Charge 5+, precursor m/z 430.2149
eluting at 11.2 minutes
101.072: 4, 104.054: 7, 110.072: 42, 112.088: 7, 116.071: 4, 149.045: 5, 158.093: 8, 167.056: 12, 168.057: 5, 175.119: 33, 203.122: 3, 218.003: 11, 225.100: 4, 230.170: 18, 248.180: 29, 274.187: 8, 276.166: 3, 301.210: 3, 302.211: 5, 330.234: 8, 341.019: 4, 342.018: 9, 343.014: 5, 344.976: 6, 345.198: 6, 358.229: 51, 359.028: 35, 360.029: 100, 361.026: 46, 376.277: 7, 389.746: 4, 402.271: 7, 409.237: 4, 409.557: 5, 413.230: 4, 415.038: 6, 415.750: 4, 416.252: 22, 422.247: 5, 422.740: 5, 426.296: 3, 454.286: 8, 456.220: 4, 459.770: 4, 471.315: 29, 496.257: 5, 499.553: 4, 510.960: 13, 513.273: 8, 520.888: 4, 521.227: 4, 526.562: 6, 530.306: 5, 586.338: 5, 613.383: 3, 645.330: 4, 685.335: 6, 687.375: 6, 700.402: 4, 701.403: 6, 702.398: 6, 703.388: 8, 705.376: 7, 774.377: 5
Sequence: (+229.16)-QLVM(+15.99)NHMHHEDQQVR (confidence 50%); (+229.16)-QLVMNHM(+15.99)HHEDQQVR (confidence 45%)
Same sequence; the site is what is uncertain.
Fragment annotation, assuming the first: 101.072 [immonium Q]; 104.054 [immonium M]; 110.072 [immonium H]; 112.088 [immonium R-NH3]; 158.093 [y1-NH3]; 175.119 [y1]; 230.170 [tag ion]; 274.187 [y2]; 330.234 [a1]; 358.229 [b1]; 454.286 [b2-NH3]; 456.220 [y7^2]; 471.315 [b2]; 513.273 [y4-NH3]; 526.562 [y12^3]; 530.306 [y4]; 645.330 [y5]; 774.377 [y6]

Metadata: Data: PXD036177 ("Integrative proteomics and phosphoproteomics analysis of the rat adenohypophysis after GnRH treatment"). The sample analysed here came from Rattus norvegicus. Recorded for this sample: material: adenohypophysis; multiplexed conditions: negative control and GnRH (gonadorelin) treated. Digestion of the proteins employed trypsin. Data were collected with HCD fragmentation on Q Exactive HF.